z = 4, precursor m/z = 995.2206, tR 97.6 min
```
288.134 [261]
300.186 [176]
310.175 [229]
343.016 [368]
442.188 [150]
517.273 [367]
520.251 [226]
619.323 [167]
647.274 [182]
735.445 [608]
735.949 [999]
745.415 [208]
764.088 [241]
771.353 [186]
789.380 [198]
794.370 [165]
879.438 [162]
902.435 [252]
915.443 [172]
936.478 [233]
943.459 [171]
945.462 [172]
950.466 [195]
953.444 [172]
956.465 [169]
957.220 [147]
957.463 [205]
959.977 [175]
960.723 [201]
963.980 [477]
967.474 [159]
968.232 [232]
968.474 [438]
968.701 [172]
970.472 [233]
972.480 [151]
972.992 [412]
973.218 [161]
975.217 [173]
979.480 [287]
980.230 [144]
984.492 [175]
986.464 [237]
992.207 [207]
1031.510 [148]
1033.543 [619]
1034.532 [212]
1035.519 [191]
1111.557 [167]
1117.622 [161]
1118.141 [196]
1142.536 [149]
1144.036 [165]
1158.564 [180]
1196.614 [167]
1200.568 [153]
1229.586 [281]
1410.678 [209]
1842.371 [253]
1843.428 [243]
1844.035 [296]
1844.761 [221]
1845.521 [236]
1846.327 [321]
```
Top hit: SVDPTQTEYQGMIEIVEEGDM[+15.9949]KGEVYPFGIVGMANK [very weak] or SVDPTQTEYQGM[+15.9949]IEIVEEGDMKGEVYPFGIVGMANK [very weak]
Too few site-determining ions to place the modification firmly.
Ions assigned, taking the likeliest candidate:
| m/z | ion |
|---|---|
| 517.273 | y10^2 |
| 520.251 | y5 |
| 619.323 | y6 |
| 936.478 | y9 |
| 956.465 | y18-17^2 |
| 986.464 | y27^3 |
| 1033.543 | y10 |
| 1196.614 | y11 |

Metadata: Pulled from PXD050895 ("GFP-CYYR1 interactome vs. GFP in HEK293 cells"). Species sampled: Homo sapiens. Conditions of this sample: strain: HEK293; material: cell lysate; extract: GFP-Trap affinity pull-down. enzyme=trypsin. Instrument: Q Exactive HF-X; fragmentation: HCD.